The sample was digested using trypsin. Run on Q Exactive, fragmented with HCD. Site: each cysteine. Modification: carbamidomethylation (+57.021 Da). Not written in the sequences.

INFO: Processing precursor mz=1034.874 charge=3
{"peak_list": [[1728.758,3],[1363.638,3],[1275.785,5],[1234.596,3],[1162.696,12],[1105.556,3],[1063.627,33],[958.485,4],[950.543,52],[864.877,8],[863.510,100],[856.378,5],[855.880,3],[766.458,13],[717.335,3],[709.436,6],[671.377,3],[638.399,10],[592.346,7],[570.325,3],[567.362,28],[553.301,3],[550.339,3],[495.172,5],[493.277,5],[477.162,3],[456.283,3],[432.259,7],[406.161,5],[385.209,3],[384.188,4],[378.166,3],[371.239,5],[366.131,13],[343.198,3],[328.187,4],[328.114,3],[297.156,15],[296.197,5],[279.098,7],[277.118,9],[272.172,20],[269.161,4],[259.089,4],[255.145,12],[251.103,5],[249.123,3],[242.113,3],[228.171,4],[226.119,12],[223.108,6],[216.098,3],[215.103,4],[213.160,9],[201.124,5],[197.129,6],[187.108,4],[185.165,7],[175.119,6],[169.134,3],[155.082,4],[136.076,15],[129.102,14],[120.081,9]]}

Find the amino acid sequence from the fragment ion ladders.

Given a precursor m/z of 1034.874 and a charge of 3+, the neutral mass equals 3101.600 Da.

Series: y; read from: C-terminus; start: water plus a proton (19.018):
y1 175.119: +156.101 = R
y2 272.172: +97.053 = P
y3 371.239: +99.067 = V
y5 567.362: +196.123 = possibly P + V
y6 638.399: +71.037 = A
y7 709.436: +71.037 = A
y8 766.458: +57.022 = G
y9 863.510: +97.052 = P
y10 950.543: +87.033 = S
y11 1063.627: +113.084 = L/I
y12 1162.696: +99.069 = V
y13 1275.785: +113.089 = L/I
Going from the last y ion to the whole peptide (MH+): 1826.82 = an unresolved gap

For the b series, read from the N-terminus and start from a proton (1.007):
b2 228.171: +227.164 = possibly K + V
b3 343.198: +115.027 = D
b4 456.283: +113.085 = L/I
b5 570.325: +114.042 = N
b6 671.377: +101.052 = T
b? 958.485: +287.108 = possibly T + W
b? 1105.556: +147.071 = F
b? 1234.596: +129.040 = E
b? 1363.638: +129.042 = E
b? 1728.758: +365.120 = an unresolved gap

Between the cleavages of b 1728.758 and y 1275.785, by the precursor mass: 99.07 = V

Result: [gap 227.164]DLNT[gap 287.108]FEE[gap 365.120]VLVLSPGAA[gap 196.123]VPR, incomplete where a mass is shown. L stands for leucine or isoleucine, which have the same mass.

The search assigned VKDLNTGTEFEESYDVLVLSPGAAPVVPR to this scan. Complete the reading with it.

VK accounts for the 227.164 gap (calc. 227.163).
GTE accounts for the 287.108 gap (calc. 287.112).
SYD accounts for the 365.120 gap (calc. 365.122).
PV accounts for the 196.123 gap (calc. 196.121).
Calculated mass 3101.592 Da; observed 3101.600 Da.

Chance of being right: 0.99
Annotated peaks:
m/z 175.119: y(1)
m/z 272.172: y(2)
m/z 371.239: y(3)
m/z 567.362: y(5)
m/z 638.399: y(6)
m/z 709.436: y(7)
m/z 766.458: y(8)
m/z 863.510: y(9)
m/z 432.259: y(9)^2+
m/z 950.543: y(10)
m/z 1063.627: y(11)
m/z 1162.696: y(12)
m/z 1275.785: y(13)
m/z 228.171: b(2)
m/z 343.198: b(3)
m/z 456.283: b(4)
m/z 570.325: b(5)
m/z 671.377: b(6)
m/z 958.485: b(9)
m/z 1105.556: b(10)
m/z 1234.596: b(11)
m/z 1363.638: b(12)
m/z 1728.758: b(15)
m/z 864.877: b(15)^2+
m/z 255.145: y(2)-17
m/z 550.339: y(5)-17
m/z 553.301: b(5)-17
m/z 855.880: b(15)-18^2+
m/z 856.378: b(15)-17^2+
m/z 155.082: int PG
m/z 169.134: int PV-28
m/z 185.165: int VL-28
m/z 187.108: int DV-28
m/z 197.129: int PV
m/z 201.124: int LS
m/z 213.160: int VL
m/z 215.103: int DV
m/z 216.098: int NT
m/z 223.108: int SY-28
m/z 226.119: int PGA
m/z 242.113: int SPG
m/z 249.123: int EF-28
m/z 251.103: int SY
m/z 277.118: int EF
m/z 279.098: int YD
m/z 296.197: int PVV
m/z 297.156: int PGAA
m/z 328.187: int DVL
m/z 366.131: int SYD
m/z 378.166: int TEF
m/z 406.161: int EFE
m/z 493.277: int PGAAPV
m/z 495.172: int ESYD
m/z 120.081: immonium F
m/z 136.076: immonium Y